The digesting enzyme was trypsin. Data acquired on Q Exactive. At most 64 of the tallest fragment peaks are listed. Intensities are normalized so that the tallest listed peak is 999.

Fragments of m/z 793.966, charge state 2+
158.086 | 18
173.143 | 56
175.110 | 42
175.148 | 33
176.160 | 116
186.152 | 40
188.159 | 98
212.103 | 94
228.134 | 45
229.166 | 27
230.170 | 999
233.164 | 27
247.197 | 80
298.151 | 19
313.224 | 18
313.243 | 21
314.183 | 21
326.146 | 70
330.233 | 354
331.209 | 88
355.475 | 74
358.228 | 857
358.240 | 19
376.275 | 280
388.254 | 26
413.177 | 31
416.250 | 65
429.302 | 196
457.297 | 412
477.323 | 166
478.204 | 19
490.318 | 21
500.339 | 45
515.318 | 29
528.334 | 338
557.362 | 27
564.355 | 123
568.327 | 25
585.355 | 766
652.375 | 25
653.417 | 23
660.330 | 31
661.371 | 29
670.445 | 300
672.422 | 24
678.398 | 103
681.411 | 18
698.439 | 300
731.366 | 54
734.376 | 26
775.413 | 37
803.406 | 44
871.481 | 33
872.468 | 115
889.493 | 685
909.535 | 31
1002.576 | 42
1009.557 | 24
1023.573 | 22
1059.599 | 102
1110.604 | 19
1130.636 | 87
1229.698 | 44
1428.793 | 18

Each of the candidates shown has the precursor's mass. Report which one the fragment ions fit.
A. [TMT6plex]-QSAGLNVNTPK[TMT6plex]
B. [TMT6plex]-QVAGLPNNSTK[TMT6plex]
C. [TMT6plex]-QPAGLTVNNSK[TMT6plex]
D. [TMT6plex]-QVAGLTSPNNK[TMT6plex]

The answer is B.

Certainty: 99%
Labelled peaks: y1 376.275; y2 477.323; y3 564.355; y4 678.398; y6 889.493; y7 1002.576; y8 1059.599; y9 1130.636; y10 1229.698; b1 358.228; b2 457.297; b3 528.334; b4 585.355; b5 698.439; b7 909.535; b8 1023.573; b9 1110.604; y4-NH3 661.371; y5-NH3 775.413; y6-H2O 871.481; y6-NH3 872.468; b4-NH3 568.327; b5-NH3 681.411; a1 330.233; a2 429.302; a3 500.339; a4 557.362; a5 670.445; PN internal 212.103; VAG internal 228.134; PNN internal 326.146; PNNS internal 413.177; cleaved tag 230.170